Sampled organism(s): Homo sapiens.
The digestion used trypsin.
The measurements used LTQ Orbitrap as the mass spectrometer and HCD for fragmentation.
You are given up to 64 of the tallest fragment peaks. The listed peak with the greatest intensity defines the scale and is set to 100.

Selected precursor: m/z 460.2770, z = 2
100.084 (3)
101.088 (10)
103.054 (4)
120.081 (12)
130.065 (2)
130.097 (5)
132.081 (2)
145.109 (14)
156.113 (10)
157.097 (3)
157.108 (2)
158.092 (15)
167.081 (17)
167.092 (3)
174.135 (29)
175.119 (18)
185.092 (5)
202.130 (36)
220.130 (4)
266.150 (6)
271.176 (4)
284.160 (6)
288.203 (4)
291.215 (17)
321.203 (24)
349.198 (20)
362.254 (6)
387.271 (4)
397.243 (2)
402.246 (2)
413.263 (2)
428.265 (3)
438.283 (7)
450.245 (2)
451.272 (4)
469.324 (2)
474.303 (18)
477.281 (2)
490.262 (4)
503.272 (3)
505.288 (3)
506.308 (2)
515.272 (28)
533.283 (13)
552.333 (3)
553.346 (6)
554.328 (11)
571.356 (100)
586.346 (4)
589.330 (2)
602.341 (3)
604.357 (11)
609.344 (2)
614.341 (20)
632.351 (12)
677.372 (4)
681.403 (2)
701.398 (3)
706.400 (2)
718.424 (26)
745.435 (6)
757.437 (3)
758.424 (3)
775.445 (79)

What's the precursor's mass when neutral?
Neutral mass = 2 × (m/z − 1.00728) = 918.539 Da.

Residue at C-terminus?
Arginine, written R.

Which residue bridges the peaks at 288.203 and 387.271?
Between the peaks lies a gap of 99.068, matching valine (V), for which the residue mass is 99.068.

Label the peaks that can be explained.
mz,ion
571.356,y5
202.130,b1
174.135,a1
515.272,b4-18
718.424,y6
321.203,a2
614.341,b5-18
349.198,b2
175.119,y1
474.303,y4
167.081,internal PS-18
158.092,y1-17
145.109,intact tag
533.283,b4
120.081,Imm-F
632.351,b5
554.328,y5-17
604.357,a5
553.346,y5-18
745.435,b6
284.160,internal PSV
266.150,internal PSV-18
185.092,internal PS
271.176,y2-17
288.203,y2
451.272,p-18^2
387.271,y3
157.097,internal PS-28
505.288,a4
701.398,y6-17
397.243,internal PSVL
157.108,y1-18

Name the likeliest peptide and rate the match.
[iTRAQ4plex]-GFPSVLR [99%]

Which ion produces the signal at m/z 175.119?
m/z 175.119, ion y1, the last residue (R), charge 1+.